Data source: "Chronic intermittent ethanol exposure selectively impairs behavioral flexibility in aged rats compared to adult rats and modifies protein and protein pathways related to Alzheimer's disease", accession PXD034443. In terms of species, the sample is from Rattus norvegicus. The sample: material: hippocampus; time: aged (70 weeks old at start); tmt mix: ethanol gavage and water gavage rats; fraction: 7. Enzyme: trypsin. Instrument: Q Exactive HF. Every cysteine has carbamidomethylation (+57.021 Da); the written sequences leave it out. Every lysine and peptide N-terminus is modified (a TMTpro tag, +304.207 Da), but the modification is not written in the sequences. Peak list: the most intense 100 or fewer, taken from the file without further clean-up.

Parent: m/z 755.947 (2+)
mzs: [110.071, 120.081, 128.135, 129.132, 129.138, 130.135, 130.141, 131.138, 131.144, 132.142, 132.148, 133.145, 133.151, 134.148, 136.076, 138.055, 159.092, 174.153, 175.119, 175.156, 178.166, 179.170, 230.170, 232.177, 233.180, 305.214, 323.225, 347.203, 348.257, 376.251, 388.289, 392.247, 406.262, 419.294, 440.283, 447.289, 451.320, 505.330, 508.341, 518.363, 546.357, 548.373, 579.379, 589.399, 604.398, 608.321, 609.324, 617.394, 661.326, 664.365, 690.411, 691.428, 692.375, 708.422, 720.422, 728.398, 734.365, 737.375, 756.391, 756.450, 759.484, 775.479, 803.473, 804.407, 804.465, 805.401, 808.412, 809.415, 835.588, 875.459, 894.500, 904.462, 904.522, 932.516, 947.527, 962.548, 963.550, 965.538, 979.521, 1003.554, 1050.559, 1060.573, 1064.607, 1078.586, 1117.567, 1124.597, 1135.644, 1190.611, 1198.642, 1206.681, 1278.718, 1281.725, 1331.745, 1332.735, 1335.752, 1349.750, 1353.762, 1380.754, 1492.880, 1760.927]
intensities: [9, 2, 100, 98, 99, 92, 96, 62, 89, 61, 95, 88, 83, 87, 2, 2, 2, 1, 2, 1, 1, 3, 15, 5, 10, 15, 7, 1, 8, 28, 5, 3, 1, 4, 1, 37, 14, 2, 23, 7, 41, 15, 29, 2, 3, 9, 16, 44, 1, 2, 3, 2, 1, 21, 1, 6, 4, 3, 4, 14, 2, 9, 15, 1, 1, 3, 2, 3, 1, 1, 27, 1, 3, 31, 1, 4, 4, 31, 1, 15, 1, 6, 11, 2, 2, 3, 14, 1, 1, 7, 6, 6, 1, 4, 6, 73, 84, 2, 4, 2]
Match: AAVAWEAGK [confident]
PTMs: only the fixed ones | Chemical formula: C57[13C]14H113N13[15N]4O18 | Share of listed intensity explained: 79% | Bond coverage: 8 of 8 | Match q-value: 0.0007 | Precursor neutral mass: 1509.879 Da
Identified fragments:
451.320 → y_1
508.341 → y_2
579.379 → y_3
708.422 → y_4
894.500 → y_5
965.538 → y_6
1064.607 → y_7
1135.644 → y_8
376.251 → b_1
447.289 → b_2
546.357 → b_3
617.394 → b_4
803.473 → b_5
932.516 → b_6
1003.554 → b_7
1060.573 → b_8
690.411 → y_4-H2O
947.527 → y_6-H2O
348.257 → a_1
419.294 → a_2
518.363 → a_3
589.399 → a_4
775.479 → a_5
904.522 → a_6
159.092 → immonium W
305.214 → whole tag
128.135 → reporter
129.132 → reporter
129.138 → reporter
130.135 → reporter
130.141 → reporter
131.138 → reporter
131.144 → reporter
132.142 → reporter
132.148 → reporter
133.145 → reporter
133.151 → reporter
134.148 → reporter